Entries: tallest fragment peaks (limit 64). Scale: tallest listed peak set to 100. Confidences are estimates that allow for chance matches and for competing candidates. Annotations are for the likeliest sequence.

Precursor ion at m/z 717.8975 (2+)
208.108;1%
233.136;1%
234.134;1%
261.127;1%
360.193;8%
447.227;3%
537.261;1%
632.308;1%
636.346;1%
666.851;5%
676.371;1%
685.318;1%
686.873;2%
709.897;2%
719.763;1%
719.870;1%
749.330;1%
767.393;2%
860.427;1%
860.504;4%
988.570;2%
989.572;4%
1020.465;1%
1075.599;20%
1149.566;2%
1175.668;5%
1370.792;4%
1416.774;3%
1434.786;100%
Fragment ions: a2 233.136; b2 261.127; b3 360.193; b4 447.227; b7 632.308; b9 860.427; y7 860.504; y9 988.570; y10 1075.599; precursor 1434.786
Putative peptide: M[+15.9949]LVSGAGDIK[+86.0368]LTK
Conf.: 0.80
Could also be: M[+15.9949]LVSGAGDIKLTK[+86.0368] [0.10]
The doubt is over which residue is modified.

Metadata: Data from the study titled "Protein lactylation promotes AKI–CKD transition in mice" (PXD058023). Sampled organism(s): Mus musculus. The digesting enzyme was trypsin. MS/MS acquired on timsTOF Pro. Fragment peaks have been charge-reduced to 1+ wherever their charge could be determined.